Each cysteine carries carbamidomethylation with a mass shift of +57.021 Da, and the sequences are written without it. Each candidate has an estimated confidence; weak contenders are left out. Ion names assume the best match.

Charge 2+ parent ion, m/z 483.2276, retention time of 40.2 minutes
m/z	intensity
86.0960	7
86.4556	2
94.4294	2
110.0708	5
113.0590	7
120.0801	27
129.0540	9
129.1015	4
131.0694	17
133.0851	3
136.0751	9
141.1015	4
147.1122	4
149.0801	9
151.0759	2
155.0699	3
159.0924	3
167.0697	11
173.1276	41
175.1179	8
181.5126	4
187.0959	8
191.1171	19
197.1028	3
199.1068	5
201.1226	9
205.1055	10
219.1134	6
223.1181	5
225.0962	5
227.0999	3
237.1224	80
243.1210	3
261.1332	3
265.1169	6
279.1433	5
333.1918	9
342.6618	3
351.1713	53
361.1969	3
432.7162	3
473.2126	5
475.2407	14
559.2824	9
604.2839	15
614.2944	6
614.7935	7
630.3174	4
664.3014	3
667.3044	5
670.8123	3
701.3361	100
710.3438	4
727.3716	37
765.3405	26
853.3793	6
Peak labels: y(1) +R = 175.1179, y(2) +W = 361.1969, y(3) +N = 475.2407, y(4) +E = 604.2839, y(5) +P = 701.3361, y(5)^2 = 351.1713, b(2) +TY = 265.1169, y(5)-NH3^2 = 342.6618, a(2) = 237.1224, PE-CO internal = 199.1068, PE internal = 227.0999, immonium Y = 136.0751, immonium W = 159.0924
Top candidate: TYPENWR
ID confidence: very high, 98%
PTMs: none | Elemental formula: C44H60N12O13 | Precursor error: +0.4 ppm | Share of listed intensity explained: 45% | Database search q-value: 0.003

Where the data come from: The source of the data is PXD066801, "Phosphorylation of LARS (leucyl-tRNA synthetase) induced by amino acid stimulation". The sample was taken from Homo sapiens. Sample details: strain: HEK293T; material: cells; genotype: overexpression of FLAG-tagged LARS; extract: anti-FLAG affinity purification, in-gel digest of LARS band. The enzyme used for digestion was trypsin. Tandem mass spectra were obtained on Orbitrap Eclipse.